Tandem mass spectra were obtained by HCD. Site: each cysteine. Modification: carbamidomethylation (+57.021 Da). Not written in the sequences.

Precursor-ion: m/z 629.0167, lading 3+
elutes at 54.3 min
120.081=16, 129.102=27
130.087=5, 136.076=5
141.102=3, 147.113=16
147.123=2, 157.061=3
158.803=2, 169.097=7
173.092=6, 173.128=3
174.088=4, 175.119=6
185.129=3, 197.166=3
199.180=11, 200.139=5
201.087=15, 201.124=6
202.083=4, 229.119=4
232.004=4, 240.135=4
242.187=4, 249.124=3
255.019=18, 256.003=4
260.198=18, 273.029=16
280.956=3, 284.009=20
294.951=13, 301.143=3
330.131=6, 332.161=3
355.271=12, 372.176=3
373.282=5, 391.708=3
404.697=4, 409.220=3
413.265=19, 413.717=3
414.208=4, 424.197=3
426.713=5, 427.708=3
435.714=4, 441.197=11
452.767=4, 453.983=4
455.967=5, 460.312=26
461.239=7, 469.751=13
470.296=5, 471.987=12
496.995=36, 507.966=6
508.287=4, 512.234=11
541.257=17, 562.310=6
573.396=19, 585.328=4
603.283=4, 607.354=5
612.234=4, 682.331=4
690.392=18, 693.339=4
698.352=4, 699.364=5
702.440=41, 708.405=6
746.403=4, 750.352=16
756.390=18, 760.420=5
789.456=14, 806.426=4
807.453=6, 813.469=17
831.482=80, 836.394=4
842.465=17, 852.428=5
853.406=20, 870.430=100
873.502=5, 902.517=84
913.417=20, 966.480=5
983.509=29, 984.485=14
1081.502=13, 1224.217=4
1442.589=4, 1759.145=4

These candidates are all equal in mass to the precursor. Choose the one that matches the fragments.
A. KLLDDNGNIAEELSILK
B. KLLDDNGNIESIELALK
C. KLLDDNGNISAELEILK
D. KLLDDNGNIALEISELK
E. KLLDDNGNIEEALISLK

Selected: A, KLLDDNGNIAEELSILK. Ion types: b and y; matched: 17 for A, 12 for B, 13 for C, 13 for D and 14 for E.

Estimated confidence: 99%
Peak identities: 870.430 -> b8, 902.517 -> y8, 831.482 -> y7, 702.440 -> y6, 983.509 -> b9, 129.102 -> y1-H2O, 460.312 -> y4, 853.406 -> b8-NH3, 573.396 -> y5, 260.198 -> y2, 756.390 -> b7, 813.469 -> y7-H2O, 147.113 -> y1, 201.087 -> internal AE, 355.271 -> b3, 173.092 -> internal AE-CO, 330.131 -> internal AEE, 201.124 -> internal LS, 699.364 -> b6, 130.087 -> y1-NH3, 966.480 -> b9-NH3, 852.428 -> b8-H2O, 470.296 -> b4, 426.713 -> b8-H2O^2, 373.282 -> y3, 682.331 -> b6-NH3, 242.187 -> b2, 435.714 -> b8^2, 585.328 -> b5, 229.119 -> internal LD, 173.128 -> internal LS-CO, 372.176 -> internal EEL, 185.129 -> internal IA